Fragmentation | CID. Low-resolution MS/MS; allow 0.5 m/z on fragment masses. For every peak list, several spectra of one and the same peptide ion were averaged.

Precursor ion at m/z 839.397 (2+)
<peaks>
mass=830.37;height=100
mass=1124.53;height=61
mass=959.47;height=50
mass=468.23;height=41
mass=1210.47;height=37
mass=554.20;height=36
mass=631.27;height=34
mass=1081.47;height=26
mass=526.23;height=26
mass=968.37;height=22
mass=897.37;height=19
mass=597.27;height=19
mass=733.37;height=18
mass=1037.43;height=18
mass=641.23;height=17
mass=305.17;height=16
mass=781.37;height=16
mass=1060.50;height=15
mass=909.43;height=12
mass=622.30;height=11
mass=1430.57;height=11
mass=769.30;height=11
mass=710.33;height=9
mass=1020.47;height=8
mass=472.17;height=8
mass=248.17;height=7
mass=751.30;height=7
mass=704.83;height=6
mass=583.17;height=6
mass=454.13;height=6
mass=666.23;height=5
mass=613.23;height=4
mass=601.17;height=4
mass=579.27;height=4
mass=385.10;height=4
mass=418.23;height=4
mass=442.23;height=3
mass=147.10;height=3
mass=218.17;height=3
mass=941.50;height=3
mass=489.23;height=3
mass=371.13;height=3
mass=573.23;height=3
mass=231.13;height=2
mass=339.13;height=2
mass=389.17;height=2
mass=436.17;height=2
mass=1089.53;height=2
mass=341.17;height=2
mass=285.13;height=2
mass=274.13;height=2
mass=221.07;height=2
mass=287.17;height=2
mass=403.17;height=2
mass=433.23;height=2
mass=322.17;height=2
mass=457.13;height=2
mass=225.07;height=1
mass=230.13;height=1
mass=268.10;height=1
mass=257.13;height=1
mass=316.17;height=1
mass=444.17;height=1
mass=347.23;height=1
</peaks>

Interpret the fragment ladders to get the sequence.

With a charge of 2+, the precursor at m/z 839.397 amounts to 1676.779 Da as a neutral molecule.

From a start of water plus a proton (19.018), the y ions read from the C-terminal end:
y1 147.10: +128.08 = K/Q
y2 248.17: +101.07 = T
y3 305.17: +57.00 = G
y4 468.23: +163.06 = Y
y5 597.27: +129.04 = E
y6 710.33: +113.06 = L/I
y7 781.37: +71.04 = A
y8 909.43: +128.06 = K/Q
y9 1037.43: +128.00 = K/Q
y10 1124.53: +87.10 = S
From: last y ion; to: whole peptide (MH+); difference: 553.26 = residues not identified by this step

We read the b series from the N-terminus, starting from a proton (1.007):
b(n) 554.20: +553.19 = residues not identified by this step
b(n) 641.23: +87.03 = S
b(n) 769.30: +128.07 = K/Q
b(n) 897.37: +128.07 = K/Q
b(n) 968.37: +71.00 = A
b(n) 1081.47: +113.10 = L/I
b(n) 1210.47: +129.00 = E
b(n) 1430.57: +220.10 = a gap that could be G + Y
MH+ minus water minus the last b ion: 229.21 = a gap that could be D + N, or K/Q + T

These steps get as far as [553.19]S(K/Q)(K/Q)ALEYGT(K/Q), leaving the gaps open. Any L could be I.

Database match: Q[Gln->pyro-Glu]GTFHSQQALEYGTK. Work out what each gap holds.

553.19: Q[Gln->pyro-Glu]GTFH, 553.228 by calculation
The peptide's calculated mass is 1676.779 Da.

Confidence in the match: very high, 99%
Fragment assignments: 830.37 = precursor-H2O++, 1124.53 = y10, 468.23 = y4, 1210.47 = b11, 554.20 = b5, 631.27 = y11++, 1081.47 = b10, 526.23 = a5, 968.37 = b9, 897.37 = b8, 597.27 = y5, 1037.43 = y9, 641.23 = b6, 305.17 = y3, 781.37 = y7, 909.43 = y8, 622.30 = y11-H2O++, 1430.57 = b13, 769.30 = b7, 710.33 = y6, 1020.47 = y9-NH3, 248.17 = y2, 751.30 = b7-H2O, 704.83 = y12++, 613.23 = a6, 579.27 = y5-H2O, 385.10 = b7++, 147.10 = y1, 231.13 = y2-NH3, 389.17 = a4, 287.17 = y3-H2O, 230.13 = y2-H2O